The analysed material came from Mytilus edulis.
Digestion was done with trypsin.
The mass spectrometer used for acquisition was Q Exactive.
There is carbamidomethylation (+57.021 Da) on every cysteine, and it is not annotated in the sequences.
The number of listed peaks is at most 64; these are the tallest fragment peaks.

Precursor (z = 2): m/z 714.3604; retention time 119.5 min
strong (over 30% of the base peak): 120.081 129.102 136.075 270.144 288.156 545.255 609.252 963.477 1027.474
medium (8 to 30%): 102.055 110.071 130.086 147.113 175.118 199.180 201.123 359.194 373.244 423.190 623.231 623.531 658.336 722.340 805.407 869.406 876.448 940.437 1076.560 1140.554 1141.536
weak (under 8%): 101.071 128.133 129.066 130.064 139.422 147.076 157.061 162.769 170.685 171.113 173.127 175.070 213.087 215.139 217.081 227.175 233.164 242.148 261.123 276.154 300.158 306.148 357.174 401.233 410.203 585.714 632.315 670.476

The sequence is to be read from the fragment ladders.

A neutral mass of 1426.706 Da follows from the precursor at m/z 714.3604 with charge 2+.

Here is the y series, read from the C-terminus and starting from water plus a proton (19.018):
y1 147.113: +128.095 = K
y2 276.154: +129.041 = E
y3 423.190: +147.036 = M(+15.99)
y? 609.252: +186.062 = a gap that fits W, or A + D, or E + G (order open)
y? 722.340: +113.088 = L/I
y? 869.406: +147.066 = F
y? 940.437: +71.031 = A
y? 1027.474: +87.037 = S
y? 1140.554: +113.080 = L/I
Beyond the last y ion, up to the whole peptide (MH+): 287.16 = a gap that fits M + R (order open)

b fragments, read from the N-terminus, starting with one proton (1.007):
b2 175.070: +174.063 = perhaps S + S
b3 288.156: +113.086 = L/I
b4 401.233: +113.077 = L/I

The steps fix [gap 174.063]LLSAFL[gap 186.062]M[+15.9949]EK, where a mass stands for residues that they leave open. Any L could be I.

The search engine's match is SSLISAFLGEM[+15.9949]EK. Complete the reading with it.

SS weighs 174.064, for the gap of 174.063.
GE weighs 186.064, for the gap of 186.062.
Total: 1426.701 Da calculated, 1426.706 Da from the precursor.

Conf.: 0.99
Labelled peaks: imm E = 102.055, imm F = 120.081, y1-H2O = 129.102, y1-NH3 = 130.086, a2 = 147.076, y1 = 147.113, b2-H2O = 157.061, int(LG) = 171.113, int(SL-CO) = 173.127, b2 = 175.070, int(LI-CO) = 199.180, int(SL) = 201.123, int(LI) = 227.175, b3-H2O = 270.144, y2 = 276.154, b3 = 288.156, y3-CH4SO = 359.194, a4 = 373.244, b4 = 401.233, y3 = 423.190, y5-CH4SO = 545.255, y5 = 609.252, y6-CH4SO = 658.336, y6 = 722.340, y7-CH4SO = 805.407, y7 = 869.406, y8-CH4SO = 876.448, y8 = 940.437, y9-CH4SO = 963.477, y9 = 1027.474, y10-CH4SO = 1076.560, y10 = 1140.554